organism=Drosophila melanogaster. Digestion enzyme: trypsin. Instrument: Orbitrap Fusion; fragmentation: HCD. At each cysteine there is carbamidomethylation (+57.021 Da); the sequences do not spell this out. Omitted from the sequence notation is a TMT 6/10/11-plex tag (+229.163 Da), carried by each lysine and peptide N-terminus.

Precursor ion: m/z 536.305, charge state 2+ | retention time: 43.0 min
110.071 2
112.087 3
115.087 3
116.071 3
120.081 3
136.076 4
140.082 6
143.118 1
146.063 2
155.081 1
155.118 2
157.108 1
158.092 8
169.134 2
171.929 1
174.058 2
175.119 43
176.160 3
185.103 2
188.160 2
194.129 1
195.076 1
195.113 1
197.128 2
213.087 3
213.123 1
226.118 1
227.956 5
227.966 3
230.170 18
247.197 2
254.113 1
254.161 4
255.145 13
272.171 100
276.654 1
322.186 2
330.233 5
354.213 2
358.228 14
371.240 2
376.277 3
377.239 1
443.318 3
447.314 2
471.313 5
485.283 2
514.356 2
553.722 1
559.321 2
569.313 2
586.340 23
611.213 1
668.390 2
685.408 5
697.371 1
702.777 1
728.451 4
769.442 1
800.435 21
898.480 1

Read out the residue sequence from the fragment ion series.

From precursor m/z 536.305 and charge 2+, the neutral mass comes to 1070.595 Da.

Reading the b ions from the N-terminus, with a proton (1.007) as the start:
b1 358.228: +357.221 = Q with the terminal +229.16
b2 471.313: +113.085 = L/I
b3 586.340: +115.027 = D
b4 685.408: +99.068 = V
b5 800.435: +115.027 = D
The last b ion falls 253.16 short of MH+ minus water, which corresponds to possibly P + R

Putting the steps together: QLDVD[gap 253.16]. This is not a full sequence. Any L could be I.

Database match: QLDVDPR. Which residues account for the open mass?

Gap 253.16 -> PR (253.154)
Its calculated mass is 1070.592 Da, and the precursor gives 1070.595.

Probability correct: 0.95
Assigned peaks:
y2	272.171
y1	175.119
b3	586.340
b5	800.435
whole tag	230.170
b1	358.228
y2-NH3	255.145
y1-NH3	158.092
b2	471.313
b4	685.408
a1	330.233
y2-H2O	254.161
immonium R-NH3	112.087
DP internal	213.087
a2	443.318
b3-NH3	569.313
y1-H2O	157.108